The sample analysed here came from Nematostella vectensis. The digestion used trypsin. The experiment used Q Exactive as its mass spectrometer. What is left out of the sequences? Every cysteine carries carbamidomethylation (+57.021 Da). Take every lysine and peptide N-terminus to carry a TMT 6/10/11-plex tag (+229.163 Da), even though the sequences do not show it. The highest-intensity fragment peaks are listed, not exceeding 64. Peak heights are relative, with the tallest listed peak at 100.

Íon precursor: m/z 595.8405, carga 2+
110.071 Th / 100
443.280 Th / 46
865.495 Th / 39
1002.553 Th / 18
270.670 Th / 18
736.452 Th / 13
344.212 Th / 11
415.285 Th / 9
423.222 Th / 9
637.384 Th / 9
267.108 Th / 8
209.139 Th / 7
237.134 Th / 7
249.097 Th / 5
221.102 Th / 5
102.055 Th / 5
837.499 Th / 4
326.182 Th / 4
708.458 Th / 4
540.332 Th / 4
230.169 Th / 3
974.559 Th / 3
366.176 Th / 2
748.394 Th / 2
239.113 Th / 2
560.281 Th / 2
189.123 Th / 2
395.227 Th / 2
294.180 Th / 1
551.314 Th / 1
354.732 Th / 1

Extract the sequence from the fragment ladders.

Precursor at m/z 595.8405 and 2+, hence neutral mass 1189.666 Da.

In the y series, reading runs from the C-terminus and begins at water plus a proton (19.018):
y2 189.123: +170.105 = possibly A + V, or G + L/I (order not shown)
y3 326.182: +137.059 = H
y? 748.394: +422.212 = an unread stretch
The whole peptide (MH+) lies 442.28 above the last y ion, matching possibly G + R, or N + V, after taking off the terminal +229.16 (order not shown)

b fragments, read from the N-terminus, starting with one proton (1.007):
b1 344.212: +343.205 = N with the terminal +229.16
b2 443.280: +99.068 = V
b3 540.332: +97.052 = P
b4 637.384: +97.052 = P
b5 736.452: +99.068 = V
b6 865.495: +129.043 = E
b7 1002.553: +137.058 = H
Remainder from the last b ion to MH+ minus water: 170.11 = possibly A + V, or G + L/I (order not shown)

Reading, N- to C-terminus: NVPPVEH[gap 170.105] (unresolved stretches are given as masses).

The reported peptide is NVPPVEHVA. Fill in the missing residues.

Gap 170.105 -> VA (170.106)
Calculated mass 1189.666 Da; observed 1189.666 Da.

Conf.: firm, 99%
Peak labels:
189.123: y2
326.182: y3
748.394: y7
344.212: b1
443.280: b2
540.332: b3
637.384: b4
736.452: b5
865.495: b6
1002.553: b7
551.314: b8 2+
415.285: a2
708.458: a5
837.499: a6
974.559: a7
209.139: internal HV-CO
237.134: internal HV
239.113: internal EH-CO
249.097: internal EH-H2O
267.108: internal EH
294.180: internal VPP
366.176: internal VEH
423.222: internal PPVE
560.281: internal PPVEH
102.055: E immonium
110.071: H immonium
230.169: tag ion